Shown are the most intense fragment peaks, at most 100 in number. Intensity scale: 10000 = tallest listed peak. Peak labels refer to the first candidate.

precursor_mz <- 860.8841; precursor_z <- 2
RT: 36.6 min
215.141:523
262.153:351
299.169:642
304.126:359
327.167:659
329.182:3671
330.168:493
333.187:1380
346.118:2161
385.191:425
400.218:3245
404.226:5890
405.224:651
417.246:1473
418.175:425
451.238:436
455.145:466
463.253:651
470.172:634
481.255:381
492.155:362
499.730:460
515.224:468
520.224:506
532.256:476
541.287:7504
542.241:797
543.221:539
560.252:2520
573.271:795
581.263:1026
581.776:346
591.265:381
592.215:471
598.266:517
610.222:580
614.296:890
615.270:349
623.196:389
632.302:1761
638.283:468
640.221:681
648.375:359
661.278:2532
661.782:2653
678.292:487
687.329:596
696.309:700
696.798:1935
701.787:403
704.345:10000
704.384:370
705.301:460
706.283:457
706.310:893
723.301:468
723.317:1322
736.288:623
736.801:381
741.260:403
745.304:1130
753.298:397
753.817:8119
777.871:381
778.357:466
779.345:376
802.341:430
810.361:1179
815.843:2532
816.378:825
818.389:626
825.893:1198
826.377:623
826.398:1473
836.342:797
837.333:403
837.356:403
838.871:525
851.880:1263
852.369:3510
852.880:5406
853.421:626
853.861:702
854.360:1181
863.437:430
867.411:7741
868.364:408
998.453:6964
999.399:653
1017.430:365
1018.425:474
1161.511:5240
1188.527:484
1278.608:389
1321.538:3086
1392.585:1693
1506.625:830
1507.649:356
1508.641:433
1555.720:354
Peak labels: 262.153 is y2+ +SR, 333.187 is y3+ +A, 404.226 is y4+ +A, 541.287 is y5+ +H, 704.345 is y6+ +Y, 867.411 is y7+ +Y, 998.453 is y8+ +M, 499.730 is y8++, 1161.511 is y9+ +Y, 581.263 is y9++, 1321.538 is y10+ +C(+57.02), 661.278 is y10++, 1392.585 is y11+ +A, 696.798 is y11++, 1506.625 is y12+ +N, 753.817 is y12++, 810.361 is y13++ +L, 215.141 is b2+ +TL, 329.182 is b3+ +N, 400.218 is b4+ +A, 560.252 is b5+ +C(+57.02), 723.317 is b6+ +Y, 854.360 is b7+ +M, 1017.430 is b8+ +Y, 687.329 is y6-NH3+, 745.304 is y12-NH3++, 542.241 is b5-H2O+, 543.221 is b5-NH3+, 705.301 is b6-H2O+, 706.283 is b6-NH3+, 836.342 is b7-H2O+, 837.333 is b7-NH3+, 999.399 is b8-H2O+, 532.256 is a5+, 851.880 is precursor-H2O++, 852.369 is precursor-NH3++, 346.118 is internal NAC(+57.02), 455.145 is internal C(+57.02)YM, 661.782 is y10++ iso1
Call: TLNAC(+57.02)YMYYHAASR 0.99
Molecular formula: C75H109N21O22S2
Error: +2.3 ppm
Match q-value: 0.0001
Precursor neutral mass: 1719.754 Da
Residues whose order the peaks leave open: S13-R14

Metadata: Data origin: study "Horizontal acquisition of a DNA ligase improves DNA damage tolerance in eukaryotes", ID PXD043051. The sample was prepared from Adineta vaga. Sample conditions: material: whole animal soluble protein extract. Enzyme used for proteolysis: trypsin. MS used: timsTOF Pro.